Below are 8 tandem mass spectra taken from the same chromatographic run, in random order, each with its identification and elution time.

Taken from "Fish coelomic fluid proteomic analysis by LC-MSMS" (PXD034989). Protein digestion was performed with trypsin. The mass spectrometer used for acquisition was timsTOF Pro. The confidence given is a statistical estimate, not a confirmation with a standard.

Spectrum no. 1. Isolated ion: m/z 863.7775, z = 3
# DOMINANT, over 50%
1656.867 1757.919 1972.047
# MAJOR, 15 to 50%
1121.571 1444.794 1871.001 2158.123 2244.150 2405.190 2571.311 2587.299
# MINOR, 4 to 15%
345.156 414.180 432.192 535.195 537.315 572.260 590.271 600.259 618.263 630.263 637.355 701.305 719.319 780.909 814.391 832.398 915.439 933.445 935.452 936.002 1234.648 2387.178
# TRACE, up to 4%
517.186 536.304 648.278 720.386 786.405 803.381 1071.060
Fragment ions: y6 = 786.405, y9 +PTH = 1121.571, y10 +L = 1234.648, y12 +PI = 1444.794, y14 +PD = 1656.867, y15 +T = 1757.919, y16 +L = 1871.001, y16(2+) = 936.002, y17 +T = 1972.047, y18 +W = 2158.123, y20 +C[Carbamidomethyl]S = 2405.190, b3 +AIC[Carbamidomethyl] = 345.156, b4 +S = 432.192, b5 +W = 618.263, b6 +T = 719.319, b7 +L = 832.398, b8 +T = 933.445, y18-NH3(2+) = 1071.060, y20-H2O = 2387.178, b4-H2O = 414.180, b5-H2O = 600.259, b6-H2O = 701.305, b7-H2O = 814.391, b8-H2O = 915.439, a5 = 590.271, internal C[Carbamidomethyl]SWT = 535.195, internal PDPIL = 536.304
Putative IDs: {"AIC[Carbamidomethyl]SWTLTPDPILPTHYIATYR": "99%"}
Elution time: 84.8 minutes

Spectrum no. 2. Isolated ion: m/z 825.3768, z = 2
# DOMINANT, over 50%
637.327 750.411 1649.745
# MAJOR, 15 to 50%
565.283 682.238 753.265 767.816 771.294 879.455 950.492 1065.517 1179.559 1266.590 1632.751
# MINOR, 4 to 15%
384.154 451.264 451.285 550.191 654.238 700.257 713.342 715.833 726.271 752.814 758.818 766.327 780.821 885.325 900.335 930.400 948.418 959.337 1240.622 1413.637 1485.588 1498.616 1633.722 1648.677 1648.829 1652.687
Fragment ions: y3 +LYR = 451.264, y5 +AD = 637.327, y6 +I = 750.411, y7 +E = 879.455, y8 +A = 950.492, y9 +D = 1065.517, y10 +N = 1179.559, y11 +S = 1266.590, b3 +YGY = 384.154, b6 +SND = 700.257, b7 +A = 771.294, b8 +E = 900.335, b6-H2O = 682.238, precursor = 1649.745
Putative IDs: {"YGYSNDAEIADLYR": "99%"}
Elution time: 60.4 minutes

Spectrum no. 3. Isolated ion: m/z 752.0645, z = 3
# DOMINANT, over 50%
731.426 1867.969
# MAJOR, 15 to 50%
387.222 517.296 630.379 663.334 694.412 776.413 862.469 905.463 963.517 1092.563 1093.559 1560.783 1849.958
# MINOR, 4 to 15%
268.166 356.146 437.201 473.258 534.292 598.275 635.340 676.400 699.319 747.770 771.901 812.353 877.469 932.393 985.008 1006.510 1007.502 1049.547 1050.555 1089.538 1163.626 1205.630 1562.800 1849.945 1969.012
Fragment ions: y4 = 517.296, y5 +L = 630.379, y6 +T = 731.426, y7 +M = 862.469, y8 +T = 963.517, y9 +E = 1092.563, y10 +I = 1205.630, y13 +PEE = 1560.783, y16 +PPL = 1867.969, y17 +T = 1969.012, y17(2+) = 985.008, b4 = 387.222, b7 +PPL = 694.412, b10 +PEE = 1049.547, y8-H2O(2+) = 473.258, y16-H2O = 1849.958, b3-H2O = 268.166, b7-H2O = 676.400, internal PEE = 356.146, internal PPLPE = 534.292, internal PPLPEE = 663.334, internal PEEIET = 699.319, b10 M+1 = 1050.555, y9 M+1 = 1093.559
Putative IDs: {"ATITPPLPEEIETMTLEQLK": "99%"}
Elution time: 94.6 minutes

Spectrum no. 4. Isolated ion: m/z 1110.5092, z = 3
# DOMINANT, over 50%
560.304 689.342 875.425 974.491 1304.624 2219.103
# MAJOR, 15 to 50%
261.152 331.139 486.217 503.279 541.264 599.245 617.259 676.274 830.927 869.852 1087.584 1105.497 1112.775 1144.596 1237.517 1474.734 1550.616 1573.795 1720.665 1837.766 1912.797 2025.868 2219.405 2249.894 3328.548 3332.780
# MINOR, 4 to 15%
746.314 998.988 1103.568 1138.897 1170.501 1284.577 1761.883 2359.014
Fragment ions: y2 +NK = 261.152, y4 +LE = 503.279, y5 +G = 560.304, y6 +E = 689.342, y7 +W = 875.425, y8 +V = 974.491, y9 +I = 1087.584, y10 +G = 1144.596, y11 +C[Carbamidomethyl] = 1304.624, y13 +GL = 1474.734, y14 +V = 1573.795, y15(2+) +S = 830.927, y16 +T = 1761.883, b4 = 486.217, b5 +M = 617.259, b10 = 1237.517, b17 = 1912.797, b18 +L = 2025.868, b5-H2O = 599.245, b6-H2O = 746.314, b13-H2O = 1550.616, b16-H2O = 1837.766
Putative IDs: {"EVQEMFDNMIDESTSVGLC[Carbamidomethyl]GIVWEGLENK": "99%"}
Elution time: 98.1 minutes

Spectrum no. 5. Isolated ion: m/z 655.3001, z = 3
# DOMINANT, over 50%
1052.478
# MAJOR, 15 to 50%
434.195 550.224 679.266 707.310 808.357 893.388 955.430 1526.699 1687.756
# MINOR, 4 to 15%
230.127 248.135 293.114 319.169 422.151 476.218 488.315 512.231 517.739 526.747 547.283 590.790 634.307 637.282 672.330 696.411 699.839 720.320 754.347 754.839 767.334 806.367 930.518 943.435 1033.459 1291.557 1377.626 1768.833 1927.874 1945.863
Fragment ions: y3 +GSR = 319.169, y4 +D = 434.195, y5 +L = 547.283, y6 +C[Carbamidomethyl] = 707.310, y7 +T = 808.357, y8 +F = 955.430, y9 +P = 1052.478, y9(2+) = 526.747, y10(2+) +K = 590.790, y11(2+) +S = 634.307, y9-H2O(2+) = 517.739, y13-H2O(2+) = 754.347, y13-NH3(2+) = 754.839, b4-H2O = 550.224, b5-H2O = 679.266, a2 = 248.135, internal YE = 293.114, internal YEE = 422.151
Putative IDs: {"QFYEESKPFTC[Carbamidomethyl]LDGSR": "99%"}
Elution time: 49.8 minutes

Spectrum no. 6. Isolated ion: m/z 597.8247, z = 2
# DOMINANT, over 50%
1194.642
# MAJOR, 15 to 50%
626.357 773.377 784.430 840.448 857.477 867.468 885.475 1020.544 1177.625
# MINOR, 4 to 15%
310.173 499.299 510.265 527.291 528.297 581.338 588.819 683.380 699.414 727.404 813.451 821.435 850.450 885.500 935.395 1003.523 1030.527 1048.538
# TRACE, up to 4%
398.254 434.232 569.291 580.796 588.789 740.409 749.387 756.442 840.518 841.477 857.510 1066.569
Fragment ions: y2 +YK = 310.173, y5 +TGT = 569.291, b3 +RLQ = 398.254, b4 +E = 527.291, b5 +V = 626.357, b6 +T = 727.404, b7 +G = 784.430, b8 +T = 885.475, b9 +Y = 1048.538, y9-H2O = 1020.544, b4-NH3 = 510.265, b8-H2O = 867.468, b8-H2O(2+) = 434.232, b9-H2O = 1030.527, a4 = 499.299, a6 = 699.414, a8 = 857.477, precursor-H2O(2+) = 588.819, precursor = 1194.642
Putative IDs: {"RLQEVTGTYK": "99%"}
Elution time: 11.9 minutes

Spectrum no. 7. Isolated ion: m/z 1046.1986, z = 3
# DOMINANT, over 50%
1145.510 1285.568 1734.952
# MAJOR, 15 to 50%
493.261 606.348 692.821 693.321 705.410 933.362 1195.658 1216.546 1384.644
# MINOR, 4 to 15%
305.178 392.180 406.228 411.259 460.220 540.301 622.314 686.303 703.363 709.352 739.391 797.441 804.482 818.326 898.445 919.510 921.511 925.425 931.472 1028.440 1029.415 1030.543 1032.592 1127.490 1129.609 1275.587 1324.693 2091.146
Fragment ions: y3 +TGK = 305.178, y4 +T = 406.228, y5 +S = 493.261, y6 +L = 606.348, y7 +V = 705.410, y8 +V = 804.482, y9 +D = 919.510, y10 +L = 1032.592, y11 +Y = 1195.658, y12 +E = 1324.693, y16 = 1734.952, y20 = 2091.146, b4 = 460.220, b7 +DNE = 818.326, b8 +D = 933.362, b10 +IV = 1145.510, b11 +A = 1216.546, b9-H2O = 1028.440, b9-NH3 = 1029.415, b10-H2O = 1127.490, b12-H2O = 1285.568, b13-H2O = 1384.644, internal VEY = 392.180, internal VPIT = 411.259, internal PITVE = 540.301, internal PITVEY = 703.363
Putative IDs: {"C[Carbamidomethyl]SLVDNEDIVASVPITVEYLDVVLSTTGK": "99%"}
Elution time: 101.5 minutes

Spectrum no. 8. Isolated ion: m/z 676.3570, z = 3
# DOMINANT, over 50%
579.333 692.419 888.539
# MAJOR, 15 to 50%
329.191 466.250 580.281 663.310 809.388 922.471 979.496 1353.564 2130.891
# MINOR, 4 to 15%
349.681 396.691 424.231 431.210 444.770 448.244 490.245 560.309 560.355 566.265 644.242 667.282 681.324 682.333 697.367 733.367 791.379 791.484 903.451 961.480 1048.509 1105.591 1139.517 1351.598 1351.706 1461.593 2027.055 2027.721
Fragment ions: y3 +PGR = 329.191, y4 +H = 466.250, y5 +I = 579.333, y6 +I = 692.419, y7 +V = 791.484, y8 +P = 888.539, y8(2+) = 444.770, y10 +GC[Carbamidomethyl] = 1105.591, b6 = 580.281, b7 +T = 681.324, b8 +Q = 809.388, b9 +L = 922.471, b10 +G = 979.496, b10(2+) = 490.245, b11 +C[Carbamidomethyl] = 1139.517, b7-H2O = 663.310, b8-H2O = 791.379, b8-NH3(2+) = 396.691, b10-H2O = 961.480, precursor = 2027.055, internal PVIIH = 560.355
Putative IDs: {"ATAHAQTQLGC[Carbamidomethyl]PVIIHPGR": "99%"}
Elution time: 34.5 minutes